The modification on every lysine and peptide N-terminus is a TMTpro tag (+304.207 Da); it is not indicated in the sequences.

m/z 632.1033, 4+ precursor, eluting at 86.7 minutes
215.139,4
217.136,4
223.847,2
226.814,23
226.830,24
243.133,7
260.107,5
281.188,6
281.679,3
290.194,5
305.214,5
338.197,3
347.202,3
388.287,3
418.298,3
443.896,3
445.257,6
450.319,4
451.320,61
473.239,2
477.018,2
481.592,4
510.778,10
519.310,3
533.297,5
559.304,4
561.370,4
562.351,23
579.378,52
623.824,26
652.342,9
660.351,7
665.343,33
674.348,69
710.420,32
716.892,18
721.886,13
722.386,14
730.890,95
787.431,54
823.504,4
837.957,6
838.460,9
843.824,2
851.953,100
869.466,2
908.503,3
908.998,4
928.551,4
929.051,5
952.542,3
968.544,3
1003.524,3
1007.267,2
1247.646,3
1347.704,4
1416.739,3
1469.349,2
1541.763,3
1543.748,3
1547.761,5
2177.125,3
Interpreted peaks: internal TL = 215.139, internal LE = 243.133, internal MQ = 260.107, y(2)-17^2 = 281.679, y(2)^2 = 290.194, tag ion = 305.214, y(3)-17^2 = 347.202, b(1) = 418.298, b(5)^2 = 445.257, y(1) = 451.320, b(6)^2 = 510.778, b(7)^2 = 559.304, y(2)-18 = 561.370, y(2)-17 = 562.351, y(2) = 579.378, b(8)^2 = 623.824, b(9)-18^2 = 665.343, b(9)^2 = 674.348, y(3) = 710.420, b(10)-18^2 = 721.886, b(10)-18^2 isotope = 722.386, b(10)^2 = 730.890, b(11)^2 = 787.431, y(4) = 823.504, b(12)^2 = 851.953, b(13)^2 = 908.503, b(13)^2 isotope = 908.998, y(5) = 952.542, b(6)-17 = 1003.524
Candidate sequences:
* IERGEMPETLLEIMQK: very strong
Modified residues: only the fixed ones; Molecular formula: C98[13C]14H191N23[15N]4O33S2; Calculated mass: 2524.3890 Da; Precursor error: -1.9 ppm; Matched intensity: 78%; Bond coverage: 12 of 15; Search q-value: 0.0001; Precursor neutral mass: 2524.384 Da; Residues whose order the peaks leave open: E2-E5

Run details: Digestion: trypsin. The mass spectrometer used for acquisition was Orbitrap Fusion Lumos.